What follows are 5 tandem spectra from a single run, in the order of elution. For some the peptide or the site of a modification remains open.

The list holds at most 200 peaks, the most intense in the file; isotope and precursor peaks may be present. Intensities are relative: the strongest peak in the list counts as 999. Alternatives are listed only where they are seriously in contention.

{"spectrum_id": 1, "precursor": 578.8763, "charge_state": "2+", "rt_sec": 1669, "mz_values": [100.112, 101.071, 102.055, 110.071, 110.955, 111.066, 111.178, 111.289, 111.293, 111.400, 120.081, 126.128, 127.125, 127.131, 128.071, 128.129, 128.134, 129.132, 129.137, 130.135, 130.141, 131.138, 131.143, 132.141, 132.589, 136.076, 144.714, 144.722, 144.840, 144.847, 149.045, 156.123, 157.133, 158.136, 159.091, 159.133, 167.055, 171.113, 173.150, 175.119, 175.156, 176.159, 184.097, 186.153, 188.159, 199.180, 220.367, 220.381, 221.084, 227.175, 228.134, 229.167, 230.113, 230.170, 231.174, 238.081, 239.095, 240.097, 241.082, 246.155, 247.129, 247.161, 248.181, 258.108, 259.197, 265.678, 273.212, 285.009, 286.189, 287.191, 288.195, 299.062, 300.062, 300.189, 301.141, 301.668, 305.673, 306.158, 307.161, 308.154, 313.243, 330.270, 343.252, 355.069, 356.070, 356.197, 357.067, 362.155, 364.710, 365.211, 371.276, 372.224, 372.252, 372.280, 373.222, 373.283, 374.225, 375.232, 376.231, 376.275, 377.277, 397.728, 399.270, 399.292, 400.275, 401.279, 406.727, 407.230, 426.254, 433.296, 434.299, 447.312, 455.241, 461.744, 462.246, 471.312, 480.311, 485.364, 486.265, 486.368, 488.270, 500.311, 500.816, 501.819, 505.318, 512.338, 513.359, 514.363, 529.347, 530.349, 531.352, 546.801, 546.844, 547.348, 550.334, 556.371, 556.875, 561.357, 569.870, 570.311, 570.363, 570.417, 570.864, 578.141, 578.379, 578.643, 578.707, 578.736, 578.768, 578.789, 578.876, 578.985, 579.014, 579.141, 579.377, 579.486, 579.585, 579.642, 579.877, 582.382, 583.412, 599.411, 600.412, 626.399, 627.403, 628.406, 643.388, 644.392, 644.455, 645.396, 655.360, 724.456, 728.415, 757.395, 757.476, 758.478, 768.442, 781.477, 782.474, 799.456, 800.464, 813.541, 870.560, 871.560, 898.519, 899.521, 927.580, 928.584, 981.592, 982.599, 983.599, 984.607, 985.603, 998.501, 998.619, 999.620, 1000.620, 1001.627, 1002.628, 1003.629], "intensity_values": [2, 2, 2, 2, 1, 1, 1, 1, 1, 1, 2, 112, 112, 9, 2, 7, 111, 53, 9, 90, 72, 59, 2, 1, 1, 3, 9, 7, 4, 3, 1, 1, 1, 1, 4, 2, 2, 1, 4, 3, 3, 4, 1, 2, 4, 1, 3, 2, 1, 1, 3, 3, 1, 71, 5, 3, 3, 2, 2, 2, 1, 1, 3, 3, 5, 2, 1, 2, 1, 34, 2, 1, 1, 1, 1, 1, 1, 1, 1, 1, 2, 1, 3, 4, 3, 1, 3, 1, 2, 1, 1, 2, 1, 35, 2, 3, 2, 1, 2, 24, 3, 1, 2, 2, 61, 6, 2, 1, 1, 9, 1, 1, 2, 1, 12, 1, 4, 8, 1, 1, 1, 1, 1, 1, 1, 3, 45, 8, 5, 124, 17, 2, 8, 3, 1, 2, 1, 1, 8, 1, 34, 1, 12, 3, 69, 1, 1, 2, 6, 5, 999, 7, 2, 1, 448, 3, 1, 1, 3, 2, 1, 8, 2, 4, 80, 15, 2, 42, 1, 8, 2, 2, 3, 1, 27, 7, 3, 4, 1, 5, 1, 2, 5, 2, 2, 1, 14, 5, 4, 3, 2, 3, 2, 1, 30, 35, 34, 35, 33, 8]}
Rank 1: [+229.1629]-GILNPGK[+229.1629] - fair; alternatively [+229.1629]-GLLNPGK[+229.1629] - speculative
I/L variants: identical fragment masses.
Peaks accounted for, assuming the first: precursor²⁺ (578.876) | y3 (530.349) | reporter (126.128) | reporter (127.125) | reporter (128.134) | reporter (130.135) | b4 (627.403) | reporter (130.141) | tag ion (230.170) | b2 (400.275) | reporter (131.138) | reporter (129.132) | b3 (513.359) | y4 (644.392) | a2 (372.280) | precursor-NH3²⁺ (570.363) | b1 (287.191) | y5 (757.476) | y1 (376.275) | y3 13C (531.352) | b4 13C (628.406) | precursor-NH3²⁺ 13C (570.864) | y2 (433.296) | reporter (129.137) | reporter (127.131) | y4 13C (645.396) | b3 13C (514.363) | precursor-H2O²⁺ (569.870) | a3 (485.364) | a4 (599.411) | y5 13C (758.478) | reporter (128.129) | b2 13C (401.279) | y6 (870.560) | a1 (259.197) | tag ion 13C (231.174) | b6 (781.477) | a2 13C (373.283) | y3-H2O (512.338) | LN internal (228.134) | y1 13C (377.277) | y6 13C (871.560) | a4 13C (600.412) | b5 (724.456) | b1 13C (288.195) | reporter (131.143) | a3 13C (486.368) | b6 13C (782.474) | reporter 13C (132.141) | IL internal (227.175) | y2 13C (434.299) | IL-CO internal (199.180)

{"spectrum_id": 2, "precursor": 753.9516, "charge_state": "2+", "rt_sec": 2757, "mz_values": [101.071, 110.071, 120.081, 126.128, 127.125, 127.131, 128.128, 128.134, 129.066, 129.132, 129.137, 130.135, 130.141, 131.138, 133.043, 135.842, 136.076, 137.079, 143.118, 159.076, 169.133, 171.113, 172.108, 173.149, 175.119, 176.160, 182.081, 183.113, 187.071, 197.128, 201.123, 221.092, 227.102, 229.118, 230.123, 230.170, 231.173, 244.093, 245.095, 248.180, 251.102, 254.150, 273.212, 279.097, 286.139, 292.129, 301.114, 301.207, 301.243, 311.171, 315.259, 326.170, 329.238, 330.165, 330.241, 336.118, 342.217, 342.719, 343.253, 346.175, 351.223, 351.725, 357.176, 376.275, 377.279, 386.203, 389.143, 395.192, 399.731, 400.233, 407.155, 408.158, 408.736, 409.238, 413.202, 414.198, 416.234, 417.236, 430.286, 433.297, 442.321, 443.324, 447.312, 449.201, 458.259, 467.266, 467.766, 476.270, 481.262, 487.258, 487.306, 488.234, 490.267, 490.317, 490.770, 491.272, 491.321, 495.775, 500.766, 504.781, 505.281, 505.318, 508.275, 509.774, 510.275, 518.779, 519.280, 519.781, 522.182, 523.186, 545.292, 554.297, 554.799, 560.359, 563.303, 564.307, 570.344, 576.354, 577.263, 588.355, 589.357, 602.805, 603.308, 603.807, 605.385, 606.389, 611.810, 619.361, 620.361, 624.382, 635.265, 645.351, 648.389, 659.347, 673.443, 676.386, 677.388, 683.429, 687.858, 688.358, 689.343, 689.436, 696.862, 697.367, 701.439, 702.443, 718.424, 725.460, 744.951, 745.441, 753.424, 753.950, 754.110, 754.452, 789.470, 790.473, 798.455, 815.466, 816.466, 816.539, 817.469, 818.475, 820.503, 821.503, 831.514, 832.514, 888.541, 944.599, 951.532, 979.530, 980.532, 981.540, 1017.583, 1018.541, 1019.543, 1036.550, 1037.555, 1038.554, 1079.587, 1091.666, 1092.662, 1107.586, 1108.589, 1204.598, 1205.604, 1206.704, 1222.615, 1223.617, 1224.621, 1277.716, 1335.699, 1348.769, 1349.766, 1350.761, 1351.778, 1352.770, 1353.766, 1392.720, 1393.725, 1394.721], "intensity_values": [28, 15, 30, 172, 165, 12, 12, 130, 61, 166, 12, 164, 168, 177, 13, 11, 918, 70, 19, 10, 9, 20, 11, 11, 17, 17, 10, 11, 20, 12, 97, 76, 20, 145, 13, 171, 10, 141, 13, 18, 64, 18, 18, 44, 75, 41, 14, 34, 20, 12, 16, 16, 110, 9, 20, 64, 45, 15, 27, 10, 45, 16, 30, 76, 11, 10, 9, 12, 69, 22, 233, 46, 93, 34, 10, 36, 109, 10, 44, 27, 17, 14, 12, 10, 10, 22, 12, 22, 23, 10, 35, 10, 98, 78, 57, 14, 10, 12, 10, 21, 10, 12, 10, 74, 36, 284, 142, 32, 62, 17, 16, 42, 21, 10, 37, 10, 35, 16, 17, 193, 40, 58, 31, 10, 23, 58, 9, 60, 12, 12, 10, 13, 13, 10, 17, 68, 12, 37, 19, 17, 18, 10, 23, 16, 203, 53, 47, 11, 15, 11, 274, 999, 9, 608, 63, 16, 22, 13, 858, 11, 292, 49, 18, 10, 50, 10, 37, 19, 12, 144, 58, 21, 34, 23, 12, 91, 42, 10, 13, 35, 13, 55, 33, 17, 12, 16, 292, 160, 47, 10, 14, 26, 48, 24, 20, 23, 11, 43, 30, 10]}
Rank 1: [+229.1629]-ADFLLVEGGK[+229.1629] - good
Calculated mass: 1505.8859 Da
Peaks accounted for: precursor²⁺ (753.950) | precursor²⁺ 13C (754.452) | reporter (131.138) | reporter (126.128) | tag ion (230.170) | reporter (130.141) | reporter (129.132) | reporter (127.125) | reporter (130.135) | reporter (128.134) | b2 (416.234) | y3 (490.317) | y1 (376.275) | b4 (676.386) | b5 (789.470) | y4 (619.361) | y6 (831.514) | y5 (718.424) | b3 (563.303) | b6 (888.541) | y8 (1091.666) | b7 (1017.583) | b1 (301.207) | imm. F (120.081) | y2 (433.297) | y7 (944.599) | a1 (273.212) | b5 13C (790.473) | b3-H2O (545.292) | precursor-H2O²⁺ (744.951) | y8 13C (1092.662) | a4 (648.389) | reporter (128.128) | b4 13C (677.388) | reporter (129.137) | y4 13C (620.361) | reporter (127.131) | precursor-NH3²⁺ (745.441) | y1 13C (377.279) | b3 13C (564.307) | y3 13C (491.321) | y6 13C (832.514) | b2 13C (417.236) | tag ion 13C (231.173)

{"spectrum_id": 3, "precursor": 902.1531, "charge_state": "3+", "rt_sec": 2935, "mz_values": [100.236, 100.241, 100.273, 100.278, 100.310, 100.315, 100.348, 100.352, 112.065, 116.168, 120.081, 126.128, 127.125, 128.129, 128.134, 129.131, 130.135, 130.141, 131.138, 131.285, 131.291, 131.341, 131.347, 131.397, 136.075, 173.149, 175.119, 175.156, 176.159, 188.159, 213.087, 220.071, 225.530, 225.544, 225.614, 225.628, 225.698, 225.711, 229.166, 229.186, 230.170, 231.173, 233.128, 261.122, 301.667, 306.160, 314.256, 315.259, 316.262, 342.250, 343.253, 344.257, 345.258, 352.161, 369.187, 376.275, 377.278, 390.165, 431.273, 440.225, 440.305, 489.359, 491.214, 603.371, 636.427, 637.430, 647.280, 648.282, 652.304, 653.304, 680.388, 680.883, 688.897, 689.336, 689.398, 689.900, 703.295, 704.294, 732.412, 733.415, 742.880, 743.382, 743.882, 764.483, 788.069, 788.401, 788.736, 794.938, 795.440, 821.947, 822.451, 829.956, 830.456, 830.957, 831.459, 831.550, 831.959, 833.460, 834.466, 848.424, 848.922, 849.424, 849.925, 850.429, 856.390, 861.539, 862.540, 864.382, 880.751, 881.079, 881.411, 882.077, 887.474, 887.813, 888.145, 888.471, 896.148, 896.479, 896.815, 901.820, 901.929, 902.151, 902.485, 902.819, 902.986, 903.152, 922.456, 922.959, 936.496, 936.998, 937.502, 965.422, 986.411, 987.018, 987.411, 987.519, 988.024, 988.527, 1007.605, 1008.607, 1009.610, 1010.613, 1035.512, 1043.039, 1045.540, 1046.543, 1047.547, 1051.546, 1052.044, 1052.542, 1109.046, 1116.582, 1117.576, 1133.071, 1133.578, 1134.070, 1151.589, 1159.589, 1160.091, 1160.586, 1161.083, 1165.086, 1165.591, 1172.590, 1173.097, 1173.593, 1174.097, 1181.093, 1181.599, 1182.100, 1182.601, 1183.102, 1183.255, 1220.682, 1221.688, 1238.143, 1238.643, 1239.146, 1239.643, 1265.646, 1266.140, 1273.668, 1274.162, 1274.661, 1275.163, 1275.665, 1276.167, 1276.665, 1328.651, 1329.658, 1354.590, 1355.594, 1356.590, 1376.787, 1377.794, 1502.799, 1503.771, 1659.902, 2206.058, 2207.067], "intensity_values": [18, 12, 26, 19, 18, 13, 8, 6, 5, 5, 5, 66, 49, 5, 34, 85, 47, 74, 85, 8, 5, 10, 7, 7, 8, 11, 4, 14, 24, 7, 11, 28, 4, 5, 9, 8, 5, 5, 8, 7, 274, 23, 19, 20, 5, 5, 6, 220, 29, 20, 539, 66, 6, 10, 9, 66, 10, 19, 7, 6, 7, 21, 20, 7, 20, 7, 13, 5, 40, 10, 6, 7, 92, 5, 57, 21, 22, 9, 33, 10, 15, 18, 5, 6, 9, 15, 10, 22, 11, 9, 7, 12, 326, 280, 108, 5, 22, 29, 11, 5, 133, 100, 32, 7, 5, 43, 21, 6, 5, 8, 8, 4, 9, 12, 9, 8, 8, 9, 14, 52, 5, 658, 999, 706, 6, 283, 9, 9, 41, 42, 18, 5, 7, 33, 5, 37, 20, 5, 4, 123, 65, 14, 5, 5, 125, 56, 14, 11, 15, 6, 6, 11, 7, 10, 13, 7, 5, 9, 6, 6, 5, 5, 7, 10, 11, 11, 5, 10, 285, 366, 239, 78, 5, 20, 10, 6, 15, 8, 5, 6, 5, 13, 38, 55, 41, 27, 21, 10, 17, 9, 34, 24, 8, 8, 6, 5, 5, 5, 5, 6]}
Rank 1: [+229.1629]-IPYETPDAPDRPDFPQFLK[+229.1629] - firm
Calculated mass: 2703.4314 Da
Peaks accounted for: precursor³⁺ 13C (902.485) | precursor³⁺ 13C2 (902.819) | precursor³⁺ (902.151) | b1 (343.253) | y18²⁺ 13C (1182.100) | y12²⁺ (830.456) | y18²⁺ (1181.599) | precursor³⁺ 13C3 (903.152) | y12²⁺ 13C (830.957) | tag ion (230.170) | y18²⁺ 13C2 (1182.601) | a1 (315.259) | b13²⁺ (848.922) | b7 (1045.540) | y6 (1008.607) | y12²⁺ 13C2 (831.459) | b13²⁺ 13C (849.424) | y9²⁺ (688.897) | reporter (129.131) | reporter (131.138) | y18²⁺ 13C3 (1183.102) | reporter (130.141) | y1 (376.275) | reporter (126.128) | b1 13C (344.257) | y6 13C (1009.610) | y9²⁺ 13C (689.398) | b7 13C (1046.543) | reporter (127.125) | reporter (130.135) | y5 (861.539) | y14²⁺ 13C (936.998) | y14²⁺ (936.496) | PDAPDR internal (652.304) | y15²⁺ 13C (987.519) | reporter (128.134) | y15²⁺ (987.018) | b4 (732.412) | b13²⁺ 13C2 (849.925) | a1 13C (316.262) | b5 (833.460) | tag ion 13C (231.173) | y12²⁺ 13C3 (831.959) | PYETPD internal (703.295) | y11²⁺ (794.938) | y9²⁺ 13C2 (689.900) | y5 13C (862.540) | y2 (489.359) | PY internal (261.122) | y3 (636.427) | y15²⁺ 13C2 (988.024) | PYET internal (491.214) | y8 (1220.682) | PY-CO internal (233.128) | PYE internal (390.165) | y14²⁺ 13C2 (937.502) | b11²⁺ 13C (743.382) | b10 (1328.651) | y16²⁺ 13C (1052.044) | b11²⁺ (742.880) | y18³⁺ 13C (788.401) | b7 13C2 (1047.547) | precursor-H2O³⁺ 13C2 (896.815) | y6 13C2 (1010.613) | y17²⁺ 13C (1133.578) | y16²⁺ (1051.546) | b8 (1116.582) | b5 13C (834.466) | PD internal (213.087) | y18-H2O²⁺ 13C (1173.097) | y18-H2O²⁺ 13C2 (1173.593) | y11²⁺ 13C (795.440) | b4 13C (733.415) | y18³⁺ 13C2 (788.736) | y18-H2O²⁺ (1172.590) | y1 13C (377.278) | y8 13C (1221.688) | PDAPDR internal 13C (653.304) | y17²⁺ (1133.071) | y12-NH3²⁺ (821.947) | PDR internal (369.187) | precursor-H2O³⁺ 13C (896.479) | b14²⁺ (922.456) | b10 13C (1329.658) | y18³⁺ (788.069) | b14²⁺ 13C (922.959) | PYETPD internal 13C (704.294) | precursor-H2O³⁺ (896.148) | y9 (1376.787) | imm. Y (136.075) | y5²⁺ (431.273) | b2 (440.305) | y9-NH3²⁺ 13C (680.883) | b18²⁺ 13C (1165.591) | y12-NH3²⁺ 13C (822.451) | y3 13C (637.430) | y17²⁺ 13C2 (1134.070) | b3 (603.371) | b13²⁺ 13C3 (850.429) | b8 13C (1117.576) | y9-NH3²⁺ (680.388) | y16²⁺ 13C2 (1052.542) | APDR internal (440.225) | y4 (764.483) | b1 13C2 (345.258) | y9 13C (1377.794) | y12 (1659.902) | imm. F (120.081) | y15²⁺ 13C3 (988.527) | reporter (128.129) | b11²⁺ 13C2 (743.882) | b18²⁺ (1165.086) | y18-H2O²⁺ 13C3 (1174.097)

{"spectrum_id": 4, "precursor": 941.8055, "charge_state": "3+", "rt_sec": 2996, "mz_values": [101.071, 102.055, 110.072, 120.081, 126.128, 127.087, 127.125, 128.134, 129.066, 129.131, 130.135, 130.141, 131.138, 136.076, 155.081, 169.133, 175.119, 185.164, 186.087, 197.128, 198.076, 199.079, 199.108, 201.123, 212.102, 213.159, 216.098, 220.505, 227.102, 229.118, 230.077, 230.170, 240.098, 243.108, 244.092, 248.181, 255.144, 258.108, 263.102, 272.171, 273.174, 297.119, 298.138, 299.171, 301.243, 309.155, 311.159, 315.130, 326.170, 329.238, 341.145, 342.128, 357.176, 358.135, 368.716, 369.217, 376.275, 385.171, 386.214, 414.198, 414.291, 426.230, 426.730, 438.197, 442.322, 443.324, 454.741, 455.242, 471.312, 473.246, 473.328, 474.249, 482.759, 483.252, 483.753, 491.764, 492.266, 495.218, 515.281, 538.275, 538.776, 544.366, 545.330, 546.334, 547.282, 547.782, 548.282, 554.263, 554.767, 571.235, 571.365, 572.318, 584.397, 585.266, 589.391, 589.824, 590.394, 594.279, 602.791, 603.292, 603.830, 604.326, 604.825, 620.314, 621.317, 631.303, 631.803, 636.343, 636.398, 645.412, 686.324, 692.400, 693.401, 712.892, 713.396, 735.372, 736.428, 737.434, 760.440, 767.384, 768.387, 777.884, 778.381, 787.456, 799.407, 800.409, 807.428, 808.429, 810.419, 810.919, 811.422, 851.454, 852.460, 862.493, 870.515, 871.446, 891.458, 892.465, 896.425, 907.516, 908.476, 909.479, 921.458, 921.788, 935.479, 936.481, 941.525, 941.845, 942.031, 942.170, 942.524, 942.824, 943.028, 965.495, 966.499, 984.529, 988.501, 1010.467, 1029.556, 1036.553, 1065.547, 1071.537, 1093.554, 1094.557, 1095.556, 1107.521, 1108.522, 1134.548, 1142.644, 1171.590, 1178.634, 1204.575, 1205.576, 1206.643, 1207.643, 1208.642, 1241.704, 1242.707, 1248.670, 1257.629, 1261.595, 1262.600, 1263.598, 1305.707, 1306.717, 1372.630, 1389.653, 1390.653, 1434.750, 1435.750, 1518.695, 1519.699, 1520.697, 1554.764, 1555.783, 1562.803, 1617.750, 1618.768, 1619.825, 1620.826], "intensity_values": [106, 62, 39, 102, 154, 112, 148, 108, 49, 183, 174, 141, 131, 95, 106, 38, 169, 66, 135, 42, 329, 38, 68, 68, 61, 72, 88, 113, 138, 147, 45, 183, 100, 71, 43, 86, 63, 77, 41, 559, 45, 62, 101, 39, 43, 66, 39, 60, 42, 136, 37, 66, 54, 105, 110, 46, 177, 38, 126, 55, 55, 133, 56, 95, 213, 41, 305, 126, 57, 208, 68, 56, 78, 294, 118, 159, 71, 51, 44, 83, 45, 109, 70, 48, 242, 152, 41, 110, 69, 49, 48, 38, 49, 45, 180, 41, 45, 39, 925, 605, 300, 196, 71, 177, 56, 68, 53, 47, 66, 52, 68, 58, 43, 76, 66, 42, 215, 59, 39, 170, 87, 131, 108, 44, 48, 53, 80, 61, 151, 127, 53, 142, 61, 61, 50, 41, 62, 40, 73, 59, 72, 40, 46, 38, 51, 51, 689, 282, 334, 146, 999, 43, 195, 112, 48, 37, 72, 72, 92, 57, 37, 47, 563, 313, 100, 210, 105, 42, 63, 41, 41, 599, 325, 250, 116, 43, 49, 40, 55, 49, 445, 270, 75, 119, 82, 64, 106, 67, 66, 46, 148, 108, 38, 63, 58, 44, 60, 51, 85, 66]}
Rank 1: [+229.1629]-VIFM[+15.9949]DGGQIVEQGPPNEFFSNPR - firm
Calculated mass: 2822.3901 Da
Peaks accounted for: y10²⁺ (602.791) | y10²⁺ 13C (603.292) | y10 (1204.575) | b8 (1093.554) | y2 (272.171) | y11 (1261.595) | y10 13C (1205.576) | b8 13C (1094.557) | y11 13C (1262.600) | b9 (1206.643) | b4 (736.428) | b2 (442.322) | y9 (1107.521) | y4 (473.246) | reporter (129.131) | tag ion (230.170) | b3 (589.391) | y5 (620.314) | reporter (130.135) | y6 (767.384) | y1 (175.119) | reporter (126.128) | reporter (127.125) | y13 (1518.695) | VE internal (229.118) | b5 (851.454) | reporter (130.141) | b1 (329.238) | GQ internal (186.087) | reporter (131.138) | y3 (386.214) | b10 (1305.707) | b9 13C (1207.643) | b7 (965.495) | GP-CO internal (127.087) | y9²⁺ (554.263) | y13 13C (1519.699) | reporter (128.134) | GP internal (155.081) | imm. Q (101.071) | y12 (1389.653) | y9 13C (1108.522) | DGGQ internal (358.135) | imm. F (120.081) | EQ-H2O internal (240.098) | b8 13C2 (1095.556) | PPNE internal (438.197) | b8-CH4SO (1029.556) | NE-CO internal (216.098) | y6 13C (768.387) | b13 (1619.825) | b10 13C (1306.717) | EQ internal (258.108) | y11 13C2 (1263.598) | y7 (896.425) | y8 (1010.467) | IV internal (213.159) | b6 (908.476) | GGQ internal (243.108) | y9²⁺ 13C (554.767) | y12-H2O²⁺ (686.324) | y11²⁺ (631.303) | VE-CO internal (201.123) | y12 13C (1390.653) | IV-CO internal (185.164) | b13 13C (1620.826) | PPN internal (309.155) | b11 (1434.750) | y12-NH3 (1372.630) | y2-NH3 (255.144) | b9-CH4SO (1142.644) | imm. E (102.055) | EQG-H2O internal (297.119) | b5 13C (852.460) | PN internal (212.102) | EQG internal (315.130) | y14 (1617.750) | b4 13C (737.434) | y5 13C (621.317) | y4 13C (474.249) | VEQG internal (414.198) | VEQ internal (357.176) | y11²⁺ 13C (631.803) | b10-CH4SO (1241.704) | b7 13C (966.499) | b11 13C (1435.750) | PPNEF internal (585.266) | DGG internal (230.077) | y2 13C (273.174) | b3 13C (590.394) | b12 (1562.803) | b5-CH4SO (787.456) | b9 13C2 (1208.642) | a1 (301.243) | NE internal (244.092) | b2 13C (443.324) | b10-CH4SO 13C (1242.707) | b6 13C (909.479) | y10-NH3²⁺ (594.279) | GQI internal (299.171) | y13 13C2 (1520.697) | PNE internal (341.145)

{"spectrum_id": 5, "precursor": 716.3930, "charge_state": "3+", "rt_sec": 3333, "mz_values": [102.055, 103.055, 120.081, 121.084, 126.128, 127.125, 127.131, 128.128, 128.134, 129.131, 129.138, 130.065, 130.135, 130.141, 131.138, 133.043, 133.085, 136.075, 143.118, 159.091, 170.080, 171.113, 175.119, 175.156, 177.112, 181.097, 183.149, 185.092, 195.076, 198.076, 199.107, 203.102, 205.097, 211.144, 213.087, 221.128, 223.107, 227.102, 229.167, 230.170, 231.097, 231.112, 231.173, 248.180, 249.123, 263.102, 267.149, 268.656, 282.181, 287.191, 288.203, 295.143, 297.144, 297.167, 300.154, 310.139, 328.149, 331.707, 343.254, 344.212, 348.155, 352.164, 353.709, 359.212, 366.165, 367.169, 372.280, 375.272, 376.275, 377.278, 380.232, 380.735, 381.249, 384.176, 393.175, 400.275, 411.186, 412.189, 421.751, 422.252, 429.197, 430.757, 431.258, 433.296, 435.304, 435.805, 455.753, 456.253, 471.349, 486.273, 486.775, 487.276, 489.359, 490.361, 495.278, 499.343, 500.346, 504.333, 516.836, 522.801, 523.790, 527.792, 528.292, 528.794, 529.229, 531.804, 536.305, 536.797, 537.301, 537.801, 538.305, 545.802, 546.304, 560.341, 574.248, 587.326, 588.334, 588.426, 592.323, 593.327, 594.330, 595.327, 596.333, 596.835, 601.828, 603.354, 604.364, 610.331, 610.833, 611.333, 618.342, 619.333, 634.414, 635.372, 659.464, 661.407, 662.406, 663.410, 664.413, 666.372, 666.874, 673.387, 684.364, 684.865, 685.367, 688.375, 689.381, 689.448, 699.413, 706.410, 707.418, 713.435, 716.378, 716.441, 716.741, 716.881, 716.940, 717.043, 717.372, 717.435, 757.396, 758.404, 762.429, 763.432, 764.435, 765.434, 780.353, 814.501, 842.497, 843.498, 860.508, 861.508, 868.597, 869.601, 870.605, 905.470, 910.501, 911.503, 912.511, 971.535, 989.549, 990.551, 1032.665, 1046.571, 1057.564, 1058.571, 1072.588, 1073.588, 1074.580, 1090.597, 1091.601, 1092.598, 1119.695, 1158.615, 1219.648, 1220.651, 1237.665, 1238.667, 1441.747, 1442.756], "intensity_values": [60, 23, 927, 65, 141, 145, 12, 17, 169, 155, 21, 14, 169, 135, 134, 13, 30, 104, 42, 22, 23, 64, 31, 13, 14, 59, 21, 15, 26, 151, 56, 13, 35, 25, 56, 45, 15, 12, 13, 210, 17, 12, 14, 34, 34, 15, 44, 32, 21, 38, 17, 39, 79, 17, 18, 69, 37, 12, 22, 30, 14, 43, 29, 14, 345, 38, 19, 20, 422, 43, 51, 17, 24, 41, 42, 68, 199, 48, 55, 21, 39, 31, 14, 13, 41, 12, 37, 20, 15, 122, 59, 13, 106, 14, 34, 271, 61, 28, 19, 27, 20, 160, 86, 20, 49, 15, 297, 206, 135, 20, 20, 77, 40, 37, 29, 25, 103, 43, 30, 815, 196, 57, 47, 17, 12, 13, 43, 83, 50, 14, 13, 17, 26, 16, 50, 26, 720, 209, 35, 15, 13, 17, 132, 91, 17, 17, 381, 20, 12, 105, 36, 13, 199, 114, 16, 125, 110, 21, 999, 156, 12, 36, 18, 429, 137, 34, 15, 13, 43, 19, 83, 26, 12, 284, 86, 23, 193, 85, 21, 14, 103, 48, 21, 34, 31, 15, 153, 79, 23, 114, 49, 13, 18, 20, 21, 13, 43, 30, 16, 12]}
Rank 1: [+229.1629]-GLVYPTETFFGLGC[+57.0215]K[+229.1629] - firm
Calculated mass: 2146.1538 Da
Peaks accounted for: imm. F (120.081) | y3 (593.327) | b4 (662.406) | y5 (763.432) | y1 (376.275) | y4-NH3 (689.381) | y2 (536.305) | b3 (499.343) | tag ion (230.170) | b4 13C (663.410) | y3 13C (594.330) | y6 (910.501) | reporter (128.134) | reporter (130.135) | reporter (129.131) | b8-H2O (1072.588) | reporter (127.125) | reporter (126.128) | y5 13C (764.435) | reporter (130.141) | reporter (131.138) | b8 (1090.597) | y4 (706.410) | imm. Y (136.075) | b7 (989.549) | y6 13C (911.503) | b6 (860.508) | b8-H2O 13C (1073.588) | PTE-H2O internal (310.139) | b2 (400.275) | imm. F 13C (121.084) | GL internal (171.113) | b3 13C (500.346) | imm. E (102.055) | PT-H2O internal (181.097) | PT internal (199.107) | TE-H2O internal (213.087) | b8 13C (1091.601) | b7 13C (990.551) | TF-CO internal (221.128) | FF-CO internal (267.149) | FFG internal (352.164) | b6-H2O (842.497) | b9 (1237.665) | y1 13C (377.278) | GL-CO internal (143.118) | PTET internal (429.197) | FF internal (295.143) | b1 (287.191) | y6²⁺ (455.753) | PTE internal (328.149) | y4 13C (707.418) | b4 13C2 (664.413) | FG internal (205.097) | y5 13C2 (765.434) | TF internal (249.123) | y2²⁺ (268.656) | y7 (1057.564) | b9 13C (1238.667) | y4²⁺ (353.709) | b6 13C (861.508) | a4 (634.414) | y6 13C2 (912.511) | reporter (129.138) | b9-H2O (1219.648) | y8 (1158.615) | y6²⁺ 13C (456.253) | a2 (372.280) | b6-H2O 13C (843.498) | y3²⁺ (297.167) | TE internal (231.097) | reporter (128.128) | b11 (1441.747) | a3 (471.349) | y7 13C (1058.571) | tag ion 13C (231.173) | b7-H2O (971.535) | TE-CO internal (203.102) | imm. C(cam) (133.043) | b9-H2O 13C (1220.651) | b8 13C2 (1092.598) | TF-H2O internal (231.112) | b11 13C (1442.756) | reporter (127.131)

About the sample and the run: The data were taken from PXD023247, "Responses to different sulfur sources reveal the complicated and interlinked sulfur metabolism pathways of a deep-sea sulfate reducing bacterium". Taxonomy: Oceanidesulfovibrio marinus. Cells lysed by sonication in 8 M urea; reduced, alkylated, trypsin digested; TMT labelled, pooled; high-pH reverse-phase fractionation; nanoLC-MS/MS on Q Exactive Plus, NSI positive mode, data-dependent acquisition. Experimental condition: run type: fraction series; strain: CS1; material: cells. Enzyme used for proteolysis: trypsin. Spectra were acquired by HCD fragmentation; the instrument was Q Exactive Plus.